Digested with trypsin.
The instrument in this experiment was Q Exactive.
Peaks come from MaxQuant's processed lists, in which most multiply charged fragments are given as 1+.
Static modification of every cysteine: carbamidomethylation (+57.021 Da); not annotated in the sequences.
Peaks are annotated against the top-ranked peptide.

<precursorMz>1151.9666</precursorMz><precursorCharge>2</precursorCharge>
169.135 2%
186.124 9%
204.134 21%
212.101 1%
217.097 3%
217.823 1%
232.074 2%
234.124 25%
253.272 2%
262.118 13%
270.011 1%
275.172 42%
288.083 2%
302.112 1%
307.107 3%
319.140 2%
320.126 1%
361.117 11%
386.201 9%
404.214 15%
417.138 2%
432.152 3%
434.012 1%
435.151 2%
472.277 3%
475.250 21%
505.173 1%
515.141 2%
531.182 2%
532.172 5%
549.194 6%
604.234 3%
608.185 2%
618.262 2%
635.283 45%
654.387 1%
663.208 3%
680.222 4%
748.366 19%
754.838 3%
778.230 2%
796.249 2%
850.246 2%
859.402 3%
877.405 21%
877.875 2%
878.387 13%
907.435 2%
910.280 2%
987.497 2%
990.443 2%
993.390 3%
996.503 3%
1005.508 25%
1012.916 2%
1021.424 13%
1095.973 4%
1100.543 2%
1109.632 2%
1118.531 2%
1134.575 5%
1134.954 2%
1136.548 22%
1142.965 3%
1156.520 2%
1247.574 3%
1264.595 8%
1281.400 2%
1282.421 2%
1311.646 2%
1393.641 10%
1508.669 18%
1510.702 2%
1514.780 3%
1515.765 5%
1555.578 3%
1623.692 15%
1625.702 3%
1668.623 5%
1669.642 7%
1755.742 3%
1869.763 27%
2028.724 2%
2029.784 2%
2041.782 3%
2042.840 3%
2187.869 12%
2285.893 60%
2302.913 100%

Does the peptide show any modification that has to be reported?
No, none to report.

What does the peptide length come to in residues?
Peptide length = 20 residues.

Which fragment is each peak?
204.134 = y2 +GK | 275.172 = y3 +A | 404.214 = y4 +E | 475.250 = y5 +A | 635.283 = y6 +C | 748.366 = y7 +I | 877.405 = y8 +E | 1005.508 = y9 +K | 1136.548 = y10 +M | 1264.595 = y11 +Q | 1393.641 = y12 +E | 1508.669 = y13 +D | 754.838 = y13++ | 1623.692 = y14 +D | 877.875 = y15++ +M | 1869.763 = y16 +D | 2041.782 = y18 +GD | 1021.424 = y18++ | 262.118 = b2 +NF | 319.140 = b3 +G | 549.194 = b5 +DD | 680.222 = b6 +M | 910.280 = b8 +DD | 1555.578 = b13 | 1668.623 = b14 +I | 2028.724 = b17 +CAE | 186.124 = y2-H2O | 386.201 = y4-H2O | 618.262 = y6-NH3 | 859.402 = y8-H2O | 987.497 = y9-H2O | 1118.531 = y10-H2O | 1247.574 = y11-NH3 | 302.112 = b3-NH3 | 417.138 = b4-NH3 | 531.182 = b5-H2O | 532.172 = b5-NH3 | 663.208 = b6-NH3 | 778.230 = b7-NH3 | 1281.400 = b11-NH3 | 234.124 = a2 | 1142.965 = p-H2O++ | 2302.913 = p | 232.074 = CA internal | 288.083 = GDD internal | 320.126 = FGD internal | 361.117 = CAE internal | 432.152 = CAEA internal | 435.151 = FGDD internal

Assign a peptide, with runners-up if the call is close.
NFGDDMDDEQMKEICAEAGK
Assignment confidence: firm, 99%

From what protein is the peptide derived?
Polyadenylate-binding protein (NEMVEDRAFT_v1g230864, A7SSV8), residues 200 to 219.

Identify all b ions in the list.
b2, b3, b5, b6, b8, b13, b14 and b17.